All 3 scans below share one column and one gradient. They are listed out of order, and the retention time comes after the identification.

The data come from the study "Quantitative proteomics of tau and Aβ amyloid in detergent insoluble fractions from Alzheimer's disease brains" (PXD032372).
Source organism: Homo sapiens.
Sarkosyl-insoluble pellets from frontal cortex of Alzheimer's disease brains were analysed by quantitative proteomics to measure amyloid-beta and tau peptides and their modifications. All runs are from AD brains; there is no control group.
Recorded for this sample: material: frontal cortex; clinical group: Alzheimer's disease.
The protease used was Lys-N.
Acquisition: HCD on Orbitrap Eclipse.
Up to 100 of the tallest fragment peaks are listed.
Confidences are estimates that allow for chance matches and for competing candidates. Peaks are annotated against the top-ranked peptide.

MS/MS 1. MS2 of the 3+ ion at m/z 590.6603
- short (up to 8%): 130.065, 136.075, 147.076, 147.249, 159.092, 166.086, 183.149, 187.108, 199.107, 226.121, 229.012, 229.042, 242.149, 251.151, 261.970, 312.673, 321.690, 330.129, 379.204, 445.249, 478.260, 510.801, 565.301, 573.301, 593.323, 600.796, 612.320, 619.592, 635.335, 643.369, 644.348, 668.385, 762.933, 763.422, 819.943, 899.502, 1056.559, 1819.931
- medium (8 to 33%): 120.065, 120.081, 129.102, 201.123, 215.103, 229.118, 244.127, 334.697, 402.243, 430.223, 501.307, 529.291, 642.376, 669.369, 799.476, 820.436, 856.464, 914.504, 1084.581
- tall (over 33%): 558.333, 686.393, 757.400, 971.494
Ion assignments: y(3) +RNI (402.243), y(4) +V (501.307), y(5) +G (558.333), y(6) +Q (686.393), y(7) +L (799.476), y(8) +D (914.504), b(3) +RIC(+57.02) (430.223), b(4) +V (529.291), b(5) +L (642.376), b(5)++ (321.690), b(6) +D (757.400), b(6)++ (379.204), b(7) +V (856.464), b(8) +D (971.494), b(9) +L (1084.581), b(11)++ +QG (635.335), b(14)++ +VRN (819.943), y(2)-NH3 (229.118), y(6)-NH3 (669.369), internal-DV-CO (187.108), internal-DV (215.103), internal-LQ (242.149), internal-DVD (330.129)
First choice: RIC(+57.02)VLDVDLQGVRNI
Confidence in the match: 0.99
Next best: none
Eluted at 84.1 min

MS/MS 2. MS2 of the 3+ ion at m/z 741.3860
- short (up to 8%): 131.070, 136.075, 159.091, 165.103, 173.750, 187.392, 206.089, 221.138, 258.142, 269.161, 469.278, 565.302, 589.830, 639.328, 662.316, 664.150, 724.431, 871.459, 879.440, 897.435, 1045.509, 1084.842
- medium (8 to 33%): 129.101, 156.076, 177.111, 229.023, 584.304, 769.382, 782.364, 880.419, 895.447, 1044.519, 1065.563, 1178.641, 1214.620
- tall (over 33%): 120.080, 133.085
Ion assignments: y(1) +H (156.076), y(2) +L (269.161), y(4) +SL (469.278), y(5) +N(+0.98) (584.304), y(7) +GQ (769.382), y(8) +Q (897.435), y(9) +F (1044.519), y(11) +GL (1214.620), b(2) +KE (258.142), b(8) (782.364), b(9) +L (895.447), b(11) +LG (1065.563), b(12) +L (1178.641), b(12)++ (589.830), y(8)-H2O (879.440), y(8)-NH3 (880.419), immonium F (120.080)
First choice: KEPAPDSGLLGLFQGQN(+0.98)SLLH
Confidence in the match: 0.95
Next best: none
Eluted at 101.7 min

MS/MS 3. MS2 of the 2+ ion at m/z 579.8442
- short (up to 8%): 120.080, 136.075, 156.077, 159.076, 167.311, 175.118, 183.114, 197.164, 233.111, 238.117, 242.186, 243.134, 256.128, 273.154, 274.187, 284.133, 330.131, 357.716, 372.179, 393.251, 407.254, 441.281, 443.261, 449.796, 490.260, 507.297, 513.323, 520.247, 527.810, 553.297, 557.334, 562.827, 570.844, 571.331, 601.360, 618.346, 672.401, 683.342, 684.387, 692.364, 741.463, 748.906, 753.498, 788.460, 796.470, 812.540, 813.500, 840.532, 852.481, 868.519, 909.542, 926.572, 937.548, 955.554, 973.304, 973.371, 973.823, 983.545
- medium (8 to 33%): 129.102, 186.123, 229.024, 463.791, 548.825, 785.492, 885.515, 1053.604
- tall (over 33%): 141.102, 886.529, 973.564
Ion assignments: y(2) +VD (233.111), y(5) +RVI (601.360), y(6) +A (672.401), y(7) +L (785.492), y(7)++ (393.251), y(8) +T (886.529), y(9) +S (973.564), b(2) +GK (186.123), b(3) +S (273.154), b(7)++ (357.716), b(8) +V (813.500), b(8)++ (407.254), b(9) +I (926.572), b(9)++ (463.791), b(10)++ +V (513.323), y(8)-H2O (868.519), y(9)-H2O (955.554), b(3)-NH3 (256.128), b(8)-NH3 (796.470), b(9)-NH3 (909.542), p-H2O++ (570.844), p-NH3++ (571.331)
First choice: GKSTLARVIVD
Confidence in the match: 0.85
Next best: none
Eluted at 40.3 min